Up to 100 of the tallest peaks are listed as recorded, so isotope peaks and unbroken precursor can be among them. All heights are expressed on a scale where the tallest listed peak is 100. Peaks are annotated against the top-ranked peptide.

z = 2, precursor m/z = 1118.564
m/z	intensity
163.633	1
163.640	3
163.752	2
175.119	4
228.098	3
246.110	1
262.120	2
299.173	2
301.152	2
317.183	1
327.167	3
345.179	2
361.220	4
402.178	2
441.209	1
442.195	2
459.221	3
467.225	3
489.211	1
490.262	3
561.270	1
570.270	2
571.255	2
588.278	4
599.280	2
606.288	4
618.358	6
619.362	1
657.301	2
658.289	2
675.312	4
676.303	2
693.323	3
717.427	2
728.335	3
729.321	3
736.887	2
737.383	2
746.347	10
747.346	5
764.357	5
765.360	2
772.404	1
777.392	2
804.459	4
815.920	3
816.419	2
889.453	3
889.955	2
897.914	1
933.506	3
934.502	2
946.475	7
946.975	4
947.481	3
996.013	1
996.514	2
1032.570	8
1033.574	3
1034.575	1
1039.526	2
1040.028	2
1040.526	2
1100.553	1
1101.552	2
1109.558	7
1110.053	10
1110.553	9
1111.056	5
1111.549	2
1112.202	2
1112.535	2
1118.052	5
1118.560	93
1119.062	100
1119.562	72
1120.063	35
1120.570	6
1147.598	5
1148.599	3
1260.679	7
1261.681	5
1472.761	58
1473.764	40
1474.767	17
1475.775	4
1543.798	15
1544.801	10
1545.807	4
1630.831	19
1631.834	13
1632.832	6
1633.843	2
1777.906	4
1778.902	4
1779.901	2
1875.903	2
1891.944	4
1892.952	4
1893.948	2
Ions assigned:
* 175.119 = y1
* 361.220 = y3
* 490.262 = y4
* 618.358 = y5
* 717.427 = y6
* 804.459 = y7
* 933.506 = y8
* 1032.570 = y9
* 1147.598 = y10
* 1260.679 = y11
* 1472.761 = y13
* 736.887 = y13^2+
* 1543.798 = y14
* 772.404 = y14^2+
* 1630.831 = y15
* 815.920 = y15^2+
* 1777.906 = y16
* 889.453 = y16^2+
* 1891.944 = y17
* 946.475 = y17^2+
* 996.013 = y18^2+
* 1039.526 = y19^2+
* 246.110 = b3
* 345.179 = b4
* 459.221 = b5
* 606.288 = b6
* 693.323 = b7
* 764.357 = b8
* 1875.903 = b18
* 228.098 = b3-H2O
* 327.167 = b4-H2O
* 441.209 = b5-H2O
* 442.195 = b5-NH3
* 588.278 = b6-H2O
* 675.312 = b7-H2O
* 746.347 = b8-H2O
* 317.183 = a4
* 1109.558 = precursor-H2O^2+
* 1118.560 = precursor^2+
* 262.120 = internal NF
* 301.152 = internal SVN
* 619.362 = y5 isotope
* 737.383 = y13^2+ isotope
* 747.346 = b8-H2O isotope
* 765.360 = b8 isotope
* 816.419 = y15^2+ isotope
* 889.955 = y16^2+ isotope
* 934.502 = y8 isotope
* 946.975 = y17^2+ isotope
* 947.481 = y17^2+ 2nd isotope
* 996.514 = y18^2+ isotope
* 1033.574 = y9 isotope
* 1034.575 = y9 2nd isotope
* 1040.028 = y19^2+ isotope
* 1040.526 = y19^2+ 2nd isotope
* 1110.053 = precursor-H2O^2+ isotope
* 1110.553 = precursor-H2O^2+ 2nd isotope
* 1111.056 = precursor-H2O^2+ 3rd isotope
* 1119.062 = precursor^2+ isotope
* 1119.562 = precursor^2+ 2nd isotope
* 1120.063 = precursor^2+ 3rd isotope
* 1148.599 = y10 isotope
* 1261.681 = y11 isotope
* 1473.764 = y13 isotope
* 1474.767 = y13 2nd isotope
* 1475.775 = y13 3rd isotope
* 1544.801 = y14 isotope
* 1545.807 = y14 2nd isotope
* 1631.834 = y15 isotope
* 1632.832 = y15 2nd isotope
* 1633.843 = y15 3rd isotope
* 1778.902 = y16 isotope
* 1779.901 = y16 2nd isotope
* 1892.952 = y17 isotope
* 1893.948 = y17 2nd isotope
Peptide matches:
1) ASSVNFSAPDLDVESVKESVR 0.99
PTMs: none
Bonds covered: 17 of 20
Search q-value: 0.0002
Protein match: ADP-ribosylation factor GTPase activating protein 3, isoform H (ArfGAP3, A8JNX0)
Position in protein: 506-526
Precursor neutral mass: 2235.113 Da
Order not shown by the fragments: A1-S2, P9-D10, S19-V20

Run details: Sample: Drosophila melanogaster. Recorded for this sample: strain: S2R+; material: cells; silac mix: Hakai knockdown (heavy) vs lacZ control knockdown (light), forward. Enzyme: trypsin. The spectra come from Q Exactive Plus, and fragmentation was by HCD.